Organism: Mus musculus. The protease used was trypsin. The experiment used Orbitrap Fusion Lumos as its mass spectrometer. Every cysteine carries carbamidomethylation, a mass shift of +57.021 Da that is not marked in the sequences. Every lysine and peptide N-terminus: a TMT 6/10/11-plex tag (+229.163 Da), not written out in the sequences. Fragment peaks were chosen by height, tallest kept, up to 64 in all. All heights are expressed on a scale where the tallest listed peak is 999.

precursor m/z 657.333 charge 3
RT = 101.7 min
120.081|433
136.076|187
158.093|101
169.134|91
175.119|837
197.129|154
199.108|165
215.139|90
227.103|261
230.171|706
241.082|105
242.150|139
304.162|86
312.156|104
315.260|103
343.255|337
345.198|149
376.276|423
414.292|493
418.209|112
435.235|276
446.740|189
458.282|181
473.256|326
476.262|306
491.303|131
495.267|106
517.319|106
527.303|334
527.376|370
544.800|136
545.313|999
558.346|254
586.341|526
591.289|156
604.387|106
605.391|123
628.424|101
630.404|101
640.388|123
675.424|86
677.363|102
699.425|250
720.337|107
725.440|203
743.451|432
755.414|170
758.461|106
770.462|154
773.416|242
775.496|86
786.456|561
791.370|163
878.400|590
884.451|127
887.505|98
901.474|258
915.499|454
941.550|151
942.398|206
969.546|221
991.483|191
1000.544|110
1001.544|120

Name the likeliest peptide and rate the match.
DLSLQEISAEDM[Oxidation]AFR
Conf.: almost certain, 99%
Other possibilities: none

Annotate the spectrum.
120.08 (imm(F)), 158.09 (y1-NH3), 175.12 (y1), 230.17 (intact tag), 345.20 (b1), 458.28 (b2), 476.26 (y4-CH4SO), 517.32 (a3), 527.30 (b3-H2O), 545.31 (b3), 591.29 (y5-CH4SO), 640.39 (b4-H2O), 720.34 (y6-CH4SO), 758.46 (a5), 786.46 (b5), 791.37 (y7-CH4SO), 878.40 (y8-CH4SO), 887.51 (a6), 915.50 (b6), 942.40 (y8), 991.48 (y9-CH4SO)
Probable co-eluting peptide: ENIIAFDDM[Oxidation]IEPYR/3 at m/z 657.67, with 435.24 (y3), 473.26 (b2), 586.34 (b3), 677.36 (y5), 699.43 (b4), 770.46 (b5)